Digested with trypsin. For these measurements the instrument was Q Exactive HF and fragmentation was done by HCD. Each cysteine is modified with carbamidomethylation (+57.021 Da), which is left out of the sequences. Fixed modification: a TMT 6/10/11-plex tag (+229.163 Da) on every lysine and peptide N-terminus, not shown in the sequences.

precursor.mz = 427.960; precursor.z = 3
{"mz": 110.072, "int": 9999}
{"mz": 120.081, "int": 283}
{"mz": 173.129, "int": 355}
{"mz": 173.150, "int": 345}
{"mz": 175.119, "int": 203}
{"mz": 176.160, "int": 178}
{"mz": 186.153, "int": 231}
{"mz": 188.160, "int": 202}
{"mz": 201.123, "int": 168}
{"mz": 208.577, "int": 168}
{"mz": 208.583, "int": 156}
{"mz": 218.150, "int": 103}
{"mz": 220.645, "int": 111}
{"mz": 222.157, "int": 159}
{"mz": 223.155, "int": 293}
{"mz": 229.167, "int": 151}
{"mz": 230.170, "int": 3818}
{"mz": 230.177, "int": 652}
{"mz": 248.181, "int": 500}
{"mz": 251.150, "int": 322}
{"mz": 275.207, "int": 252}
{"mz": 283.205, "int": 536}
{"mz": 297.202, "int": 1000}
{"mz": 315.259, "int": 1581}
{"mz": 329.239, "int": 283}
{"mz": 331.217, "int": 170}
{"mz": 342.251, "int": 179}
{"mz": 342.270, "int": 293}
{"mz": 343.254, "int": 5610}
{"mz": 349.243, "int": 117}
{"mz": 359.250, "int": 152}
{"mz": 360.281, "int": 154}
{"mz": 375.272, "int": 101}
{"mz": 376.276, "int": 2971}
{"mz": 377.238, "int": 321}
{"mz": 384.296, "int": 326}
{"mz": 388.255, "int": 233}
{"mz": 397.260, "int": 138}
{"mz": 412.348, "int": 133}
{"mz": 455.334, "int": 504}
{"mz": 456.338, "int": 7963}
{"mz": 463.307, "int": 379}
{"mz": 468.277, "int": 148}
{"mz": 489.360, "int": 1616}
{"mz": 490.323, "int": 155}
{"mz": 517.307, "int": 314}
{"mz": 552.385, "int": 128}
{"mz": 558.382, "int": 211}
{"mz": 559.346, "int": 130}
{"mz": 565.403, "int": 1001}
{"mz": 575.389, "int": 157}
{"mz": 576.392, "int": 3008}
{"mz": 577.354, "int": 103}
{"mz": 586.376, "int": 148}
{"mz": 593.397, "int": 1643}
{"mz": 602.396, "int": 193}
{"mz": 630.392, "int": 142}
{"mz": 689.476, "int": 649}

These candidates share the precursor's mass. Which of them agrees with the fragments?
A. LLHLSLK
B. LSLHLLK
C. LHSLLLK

Option A.

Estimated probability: 0.99
What each peak is: 376.28 y1 +K | 489.36 y2 +L | 576.39 y3 +S | 689.48 y4 +L | 343.25 b1 +L | 456.34 b2 +L | 593.40 b3 +H | 297.20 b3²⁺ | 397.26 b5²⁺ +LS | 359.25 y1-NH3 | 558.38 y3-H2O | 575.39 b3-H2O | 388.26 b5-H2O²⁺ | 315.26 a1 | 565.40 a3 | 173.13 LS-CO internal | 201.12 LS internal | 223.16 LH-CO internal | 251.15 LH internal | 110.07 immonium H | 230.17 cleaved tag